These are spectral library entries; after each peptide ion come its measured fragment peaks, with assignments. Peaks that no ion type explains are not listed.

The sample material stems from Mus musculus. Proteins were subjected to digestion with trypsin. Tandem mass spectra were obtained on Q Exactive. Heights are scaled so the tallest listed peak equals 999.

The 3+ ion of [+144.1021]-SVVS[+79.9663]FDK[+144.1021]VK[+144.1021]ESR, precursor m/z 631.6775
m/z=112.087 | y=141 | ann=R-NH3 immonium
m/z=145.109 | y=224 | ann=intact tag
m/z=157.108 | y=83 | ann=y1-H2O
m/z=175.119 | y=369 | ann=y1
m/z=204.145 | y=138 | ann=a1
m/z=232.140 | y=312 | ann=b1
m/z=262.151 | y=678 | ann=y2
m/z=331.209 | y=213 | ann=b2
m/z=430.278 | y=144 | ann=b3
m/z=499.299 | y=85 | ann=b4-H3PO4
m/z=509.320 | y=74 | ann=y6-NH3^2
m/z=517.832 | y=729 | ann=y6^2
m/z=599.019 | y=999 | ann=precursor-H3PO4^3
m/z=663.389 | y=76 | ann=y4
m/z=683.391 | y=215 | ann=y9-H3PO4^2
m/z=732.924 | y=298 | ann=y10-H3PO4^2
m/z=761.395 | y=174 | ann=b6-H3PO4
m/z=762.459 | y=94 | ann=y5
m/z=782.461 | y=242 | ann=y11-H3PO4^2
m/z=1464.836 | y=70 | ann=y10-H3PO4
Probability correct: 99%

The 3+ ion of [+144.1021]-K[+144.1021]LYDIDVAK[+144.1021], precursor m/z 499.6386
m/z=136.076 | y=85 | ann=Y immonium
m/z=145.109 | y=69 | ann=intact tag
m/z=201.123 | y=20 | ann=internal DI-CO
m/z=209.156 | y=82 | ann=b1^2
m/z=229.118 | y=36 | ann=internal DI
m/z=265.698 | y=100 | ann=b2^2
m/z=291.214 | y=295 | ann=y1
m/z=344.145 | y=30 | ann=internal DID
m/z=347.230 | y=146 | ann=b3^2
m/z=362.252 | y=501 | ann=y2
m/z=392.182 | y=13 | ann=internal LYD
m/z=404.744 | y=999 | ann=b4^2
m/z=417.308 | y=19 | ann=b1
m/z=461.288 | y=23 | ann=b5^2
m/z=461.320 | y=219 | ann=y3
m/z=518.800 | y=226 | ann=b6^2
m/z=530.390 | y=20 | ann=b2
m/z=576.348 | y=195 | ann=y4
m/z=689.431 | y=59 | ann=y5
m/z=808.483 | y=102 | ann=b4
m/z=1036.589 | y=46 | ann=b6
Probability correct: 99%

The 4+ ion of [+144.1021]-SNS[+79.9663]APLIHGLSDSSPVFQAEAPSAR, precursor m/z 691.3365
m/z=101.071 | y=88 | ann=Q immonium
m/z=110.072 | y=213 | ann=H immonium
m/z=120.081 | y=999 | ann=F immonium
m/z=169.134 | y=152 | ann=internal PV-CO
m/z=175.119 | y=142 | ann=y1
m/z=195.088 | y=46 | ann=internal HG
m/z=197.128 | y=77 | ann=internal PV
m/z=201.087 | y=54 | ann=internal AE
m/z=276.134 | y=138 | ann=internal FQ
m/z=346.185 | y=50 | ann=b2
m/z=406.206 | y=55 | ann=y8-H2O^2
m/z=413.214 | y=148 | ann=y4-NH3
m/z=430.241 | y=305 | ann=y4
m/z=473.765 | y=57 | ann=b8-H3PO4^2
m/z=486.243 | y=263 | ann=b4-H3PO4
m/z=501.278 | y=378 | ann=y5
m/z=522.754 | y=58 | ann=b8^2
m/z=551.265 | y=95 | ann=b9^2
m/z=558.818 | y=45 | ann=b10-H3PO4^2
m/z=630.320 | y=286 | ann=y6
m/z=659.846 | y=158 | ann=b12-H3PO4^2
m/z=696.379 | y=89 | ann=b6-H3PO4
m/z=701.357 | y=378 | ann=y7
m/z=708.837 | y=59 | ann=b12^2
m/z=709.337 | y=76 | ann=b12^2 13C
m/z=743.347 | y=66 | ann=b13-H2O^2
m/z=746.881 | y=46 | ann=b14-H3PO4^2
m/z=786.855 | y=84 | ann=b14-H2O^2
m/z=794.360 | y=42 | ann=b6
m/z=809.464 | y=117 | ann=b7-H3PO4
m/z=812.391 | y=96 | ann=y8-NH3
m/z=829.416 | y=120 | ann=y8
m/z=907.439 | y=59 | ann=b7
m/z=976.484 | y=103 | ann=y9
Probability correct: 95%

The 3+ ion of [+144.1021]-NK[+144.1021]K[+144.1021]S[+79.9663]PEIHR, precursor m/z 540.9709
m/z=110.072 | y=455 | ann=H immonium
m/z=112.087 | y=122 | ann=R-NH3 immonium
m/z=145.108 | y=49 | ann=intact tag
m/z=158.093 | y=40 | ann=y1-NH3
m/z=175.119 | y=859 | ann=y1
m/z=295.152 | y=56 | ann=y2-NH3
m/z=312.178 | y=98 | ann=y2
m/z=402.276 | y=174 | ann=b3^2
m/z=425.262 | y=182 | ann=y3
m/z=436.788 | y=600 | ann=b4-H3PO4^2
m/z=508.311 | y=999 | ann=precursor-H3PO4^3
m/z=549.836 | y=404 | ann=b6-H3PO4^2
m/z=606.380 | y=45 | ann=b7-H3PO4^2
m/z=632.891 | y=48 | ann=y8-H3PO4^2
m/z=651.359 | y=431 | ann=y5
m/z=720.383 | y=96 | ann=y6-H3PO4
Probability correct: 99%